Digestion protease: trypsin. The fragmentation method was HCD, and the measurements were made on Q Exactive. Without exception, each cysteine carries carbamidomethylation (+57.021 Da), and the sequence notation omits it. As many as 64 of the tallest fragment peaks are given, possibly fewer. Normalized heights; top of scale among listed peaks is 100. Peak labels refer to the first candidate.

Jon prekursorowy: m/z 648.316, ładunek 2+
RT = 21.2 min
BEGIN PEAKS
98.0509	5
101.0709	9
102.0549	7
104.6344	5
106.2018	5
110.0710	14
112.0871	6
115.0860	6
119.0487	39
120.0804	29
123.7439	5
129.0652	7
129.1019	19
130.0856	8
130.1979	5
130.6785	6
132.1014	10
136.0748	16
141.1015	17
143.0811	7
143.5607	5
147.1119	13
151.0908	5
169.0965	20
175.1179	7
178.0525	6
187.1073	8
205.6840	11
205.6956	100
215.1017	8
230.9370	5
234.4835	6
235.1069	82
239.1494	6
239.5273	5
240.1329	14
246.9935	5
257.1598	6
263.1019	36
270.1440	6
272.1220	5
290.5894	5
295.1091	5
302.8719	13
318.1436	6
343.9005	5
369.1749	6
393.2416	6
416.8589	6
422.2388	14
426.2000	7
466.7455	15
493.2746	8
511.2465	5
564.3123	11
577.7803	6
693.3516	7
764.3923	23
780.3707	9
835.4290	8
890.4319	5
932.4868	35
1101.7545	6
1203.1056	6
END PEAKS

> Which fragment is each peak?
a2 235.1069, b2 263.1019, y9 932.4868, imm(F) 120.0804, y7 764.3923, y1-H2O 129.1019, y9 2+ 466.7455, y3 422.2388, int(PAA) 240.1329, y1 147.1119, y5 564.3123, imm(Q) 101.0709, y8 835.4290, y4 493.2746, y1-NH3 130.0856, y6 693.3516, int(TPA) 270.1440, y2-H2O 257.1598, int(PAAQ(+0.98)) 369.1749, int(PAAQ(+0.98)AA) 511.2465, int(AAQ(+0.98)) 272.1220

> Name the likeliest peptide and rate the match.
DFTPAAQ(+0.98)AAFQK [99%]

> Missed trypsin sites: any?
None present.

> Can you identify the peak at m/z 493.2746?
m/z 493.2746 is due to y4, that is, the last 4 residues (AFQK), charge 1+.

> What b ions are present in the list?
b2.